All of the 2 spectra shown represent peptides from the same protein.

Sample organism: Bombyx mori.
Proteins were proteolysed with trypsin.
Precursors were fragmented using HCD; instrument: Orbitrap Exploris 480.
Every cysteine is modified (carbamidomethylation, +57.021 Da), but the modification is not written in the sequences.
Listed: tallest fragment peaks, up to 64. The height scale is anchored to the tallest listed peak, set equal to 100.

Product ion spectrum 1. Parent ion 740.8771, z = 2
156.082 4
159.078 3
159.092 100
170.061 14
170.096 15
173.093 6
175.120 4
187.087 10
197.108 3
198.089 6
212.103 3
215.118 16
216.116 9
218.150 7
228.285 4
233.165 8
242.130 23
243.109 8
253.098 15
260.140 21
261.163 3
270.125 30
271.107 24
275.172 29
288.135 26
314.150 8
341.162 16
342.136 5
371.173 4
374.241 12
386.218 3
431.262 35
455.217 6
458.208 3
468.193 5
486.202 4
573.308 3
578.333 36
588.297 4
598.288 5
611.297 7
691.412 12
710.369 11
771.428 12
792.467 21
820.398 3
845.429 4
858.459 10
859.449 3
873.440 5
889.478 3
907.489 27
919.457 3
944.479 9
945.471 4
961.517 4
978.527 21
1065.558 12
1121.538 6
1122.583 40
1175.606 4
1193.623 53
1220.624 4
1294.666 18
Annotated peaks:
218.150: y2+
275.172: y3+
374.241: y4+
431.262: y5+
578.333: y6+
691.412: y7+
792.467: y8+
907.489: y9+
978.527: y10+
1065.558: y11+
1122.583: y12+
1193.623: y13+
1294.666: y14+
288.135: b2+
889.478: y9-H2O+
1175.606: y13-H2O+
270.125: b2-H2O+
341.162: b3-H2O+
260.140: a2+
159.078: int(SA)
173.093: int(TA)
233.165: int(LF-CO)
261.163: int(LF)
159.092: W immonium
ID: WTAGSADTLFGVGAK - firm, 99%

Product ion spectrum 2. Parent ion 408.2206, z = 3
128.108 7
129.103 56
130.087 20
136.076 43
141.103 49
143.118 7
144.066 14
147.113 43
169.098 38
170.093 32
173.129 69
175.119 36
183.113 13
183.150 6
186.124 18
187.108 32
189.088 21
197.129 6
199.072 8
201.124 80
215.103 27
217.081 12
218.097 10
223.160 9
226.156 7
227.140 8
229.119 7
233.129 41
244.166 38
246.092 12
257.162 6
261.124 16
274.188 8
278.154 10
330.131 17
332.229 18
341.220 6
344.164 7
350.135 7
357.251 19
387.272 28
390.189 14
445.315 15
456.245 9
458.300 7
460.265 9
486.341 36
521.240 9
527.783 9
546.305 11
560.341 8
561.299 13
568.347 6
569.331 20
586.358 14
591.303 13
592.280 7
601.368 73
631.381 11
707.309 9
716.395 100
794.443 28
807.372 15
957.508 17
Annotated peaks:
147.113: y1+
332.229: y3+
445.315: y4+
223.160: y4++
560.341: y5+
631.381: y6+
794.443: y7+
957.508: y8+
527.783: y9++
169.098: b2+
592.280: b5+
129.103: y1-H2O+
130.087: y1-NH3+
141.103: a2+
350.135: int(YAD)
521.240: int(PPYY)
707.309: int(PPYYAD)
136.076: Y immonium
ID: APPYYADLGKK - firm, 99%
Apparently also in the isolation window: VDDVLVR, charge 2, m/z 408.24; its peaks: y1+ 175.119, b2+ 215.103, y2+ 274.188, b3+ 330.131, y3+ 387.272, y4+ 486.341, y5+ 601.368, y6+ 716.395

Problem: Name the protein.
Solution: Voltage-dependent anion-selective channel protein 3 (101739703, A0A8R2APP9).

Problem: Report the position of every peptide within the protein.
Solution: APPYYADLGKK (86-96), WTAGSADTLFGVGAK (293-307).

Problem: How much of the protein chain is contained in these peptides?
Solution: They account for 26 of the protein's 366 residues (7%).